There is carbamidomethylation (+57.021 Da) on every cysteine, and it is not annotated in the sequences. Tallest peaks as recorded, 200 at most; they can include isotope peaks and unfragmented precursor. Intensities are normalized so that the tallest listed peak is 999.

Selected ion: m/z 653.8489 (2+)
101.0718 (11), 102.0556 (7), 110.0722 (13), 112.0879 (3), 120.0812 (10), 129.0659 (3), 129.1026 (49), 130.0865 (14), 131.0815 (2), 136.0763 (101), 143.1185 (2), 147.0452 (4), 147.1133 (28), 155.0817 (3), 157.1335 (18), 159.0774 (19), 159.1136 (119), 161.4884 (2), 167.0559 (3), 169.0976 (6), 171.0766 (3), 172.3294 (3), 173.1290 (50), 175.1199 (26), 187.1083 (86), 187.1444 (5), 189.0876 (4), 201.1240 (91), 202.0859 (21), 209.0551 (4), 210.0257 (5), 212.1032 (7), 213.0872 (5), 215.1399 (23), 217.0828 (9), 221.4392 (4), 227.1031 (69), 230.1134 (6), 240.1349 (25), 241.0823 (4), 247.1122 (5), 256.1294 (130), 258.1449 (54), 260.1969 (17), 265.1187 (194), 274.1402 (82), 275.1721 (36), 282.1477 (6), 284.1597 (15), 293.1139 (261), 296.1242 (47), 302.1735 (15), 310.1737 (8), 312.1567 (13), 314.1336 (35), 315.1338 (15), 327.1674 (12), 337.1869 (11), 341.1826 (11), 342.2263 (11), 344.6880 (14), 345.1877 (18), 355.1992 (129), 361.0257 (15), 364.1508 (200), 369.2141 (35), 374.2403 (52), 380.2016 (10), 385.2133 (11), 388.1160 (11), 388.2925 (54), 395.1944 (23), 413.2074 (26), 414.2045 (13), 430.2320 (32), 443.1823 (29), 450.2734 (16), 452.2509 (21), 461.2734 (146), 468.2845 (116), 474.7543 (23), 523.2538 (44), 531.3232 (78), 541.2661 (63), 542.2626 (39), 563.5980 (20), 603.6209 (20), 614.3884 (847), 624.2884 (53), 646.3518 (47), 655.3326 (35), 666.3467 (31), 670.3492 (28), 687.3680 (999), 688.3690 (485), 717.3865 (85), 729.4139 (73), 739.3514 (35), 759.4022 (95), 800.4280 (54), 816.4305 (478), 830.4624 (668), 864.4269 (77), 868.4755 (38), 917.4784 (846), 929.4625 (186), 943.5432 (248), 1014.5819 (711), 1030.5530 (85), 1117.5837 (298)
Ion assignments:
147.1133 y1
260.1969 y2
388.2925 y3
614.3884 y5
729.4139 y6
830.4624 y7
943.5432 y8
1014.5819 y9
293.1139 b2
364.1508 b3
129.1026 y1-H2O
130.0865 y1-NH3
265.1187 a2
296.1242 internal TDP-H2O
314.1336 internal TDP
337.1869 internal PEK-H2O
355.1992 internal PEK
468.2845 internal PEKL
102.0556 E immonium
136.0763 Y immonium
315.1338 internal TDP 13C
Interpretation: YEAITDPEKLK
Assignment confidence: 99%
Calculated mass: 1305.6816 Da; Backbone bonds with an ion: 8 of 10; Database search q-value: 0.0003; Protein's organism: Toxoplasma gondii; Precursor neutral mass: 1305.683 Da; Stretches of unproven order: Y1-E2, P7-E8

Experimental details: The study's record names Toxoplasma gondii RH and Toxoplasma gondii PRU. Conditions of this sample: genotype: HA-Flag-tagged MORC, ku80 knockout; material: parasite cell extract, affinity purified eluate gel band; treatment: anti-FLAG pull-down of MORC. The digesting enzyme was trypsin.